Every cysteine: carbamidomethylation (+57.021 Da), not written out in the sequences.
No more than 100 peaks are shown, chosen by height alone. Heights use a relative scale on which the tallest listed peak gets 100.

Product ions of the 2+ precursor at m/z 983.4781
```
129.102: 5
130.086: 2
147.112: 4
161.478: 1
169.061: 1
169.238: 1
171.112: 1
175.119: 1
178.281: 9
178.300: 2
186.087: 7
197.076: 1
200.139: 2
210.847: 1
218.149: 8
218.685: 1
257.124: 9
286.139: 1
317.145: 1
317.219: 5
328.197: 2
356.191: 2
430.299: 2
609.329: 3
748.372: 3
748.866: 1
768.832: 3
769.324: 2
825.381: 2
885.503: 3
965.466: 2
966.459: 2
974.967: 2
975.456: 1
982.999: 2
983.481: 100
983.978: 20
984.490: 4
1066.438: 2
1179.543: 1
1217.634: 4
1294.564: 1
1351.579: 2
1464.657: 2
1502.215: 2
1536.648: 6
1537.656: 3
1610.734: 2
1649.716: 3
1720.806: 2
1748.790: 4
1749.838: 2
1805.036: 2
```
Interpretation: GQAVDYDGSRTQEEIVAK (confident, 99%)
Mods: none; Elemental formula: C82H132N24O32; Monoisotopic mass: 1964.9439 Da; From protein: Protein disulfide-isomerase A4 (Pdia4, P08003); Location: 139-156; Neutral mass: 1964.942 Da
Matched peaks:
mz,ion
129.102,y1-18
130.086,y1-17
147.112,y1
169.061,b2-17
171.112,int AV
186.087,b2
200.139,y2-18
218.149,y2
257.124,b3
286.139,int AVD
317.219,y3
328.197,a4
356.191,b4
430.299,y4
609.329,y11^2
748.372,y13^2
768.832,b14^2
825.381,b15^2
974.967,precursor-17^2
983.481,precursor^2
983.978,precursor^2 M+1
1217.634,y11
1536.648,b14
1537.656,b14 M+1
1610.734,y14
1649.716,b15
1720.806,a16
1748.790,b16

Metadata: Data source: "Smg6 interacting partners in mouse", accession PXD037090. The sample was taken from Mus musculus. The study asks how the NMD endonuclease SMG6 acts in male germ cells and whether it links to the chromatoid body and the piRNA pathway. Testis lysates from adult mice were immunoprecipitated with anti-SMG6, anti-SMG7 or rabbit IgG control, and the bound proteins were identified by mass spectrometry. The sample was digested using trypsin. Instrument: LTQ Orbitrap Elite (fragmentation by HCD).